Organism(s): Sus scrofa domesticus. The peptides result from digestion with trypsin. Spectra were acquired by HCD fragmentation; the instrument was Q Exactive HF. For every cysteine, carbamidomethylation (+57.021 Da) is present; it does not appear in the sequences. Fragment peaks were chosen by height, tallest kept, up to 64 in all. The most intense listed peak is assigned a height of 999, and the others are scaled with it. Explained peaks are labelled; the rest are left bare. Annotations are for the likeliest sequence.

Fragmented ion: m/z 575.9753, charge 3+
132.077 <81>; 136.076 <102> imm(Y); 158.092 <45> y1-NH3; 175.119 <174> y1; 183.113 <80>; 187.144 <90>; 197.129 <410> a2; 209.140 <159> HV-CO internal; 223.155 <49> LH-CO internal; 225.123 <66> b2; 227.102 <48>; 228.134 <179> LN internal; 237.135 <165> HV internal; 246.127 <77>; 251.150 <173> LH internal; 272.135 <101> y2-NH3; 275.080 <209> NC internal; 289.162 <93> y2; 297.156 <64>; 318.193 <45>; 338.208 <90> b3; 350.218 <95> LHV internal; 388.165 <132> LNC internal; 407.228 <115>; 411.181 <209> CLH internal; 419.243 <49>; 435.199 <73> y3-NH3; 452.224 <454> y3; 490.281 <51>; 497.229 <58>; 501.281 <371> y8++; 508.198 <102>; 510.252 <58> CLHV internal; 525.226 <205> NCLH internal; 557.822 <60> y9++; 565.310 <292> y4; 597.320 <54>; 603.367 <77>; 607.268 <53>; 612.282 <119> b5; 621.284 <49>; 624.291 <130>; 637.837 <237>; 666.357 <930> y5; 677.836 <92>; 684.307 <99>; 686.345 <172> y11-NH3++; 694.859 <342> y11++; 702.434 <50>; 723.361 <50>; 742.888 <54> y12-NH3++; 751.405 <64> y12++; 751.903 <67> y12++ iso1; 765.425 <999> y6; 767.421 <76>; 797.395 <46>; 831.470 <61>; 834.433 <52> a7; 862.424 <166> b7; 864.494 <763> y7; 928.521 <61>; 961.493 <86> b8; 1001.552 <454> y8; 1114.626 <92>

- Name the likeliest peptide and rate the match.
  [Gln->pyro-Glu]-QLLNCLHVVTLYNR
Estimated probability: 99%

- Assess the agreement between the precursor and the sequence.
  The theoretical value, m/z 575.9750, yields a relative error of +0.5 ppm.

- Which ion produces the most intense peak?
  The peak at m/z 765.425 is y6: the last 6 residues (VTLYNR), charge 1+.

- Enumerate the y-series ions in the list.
  y1, y2, y3, y4, y5, y6, y7, y8, y9, y11 and y12.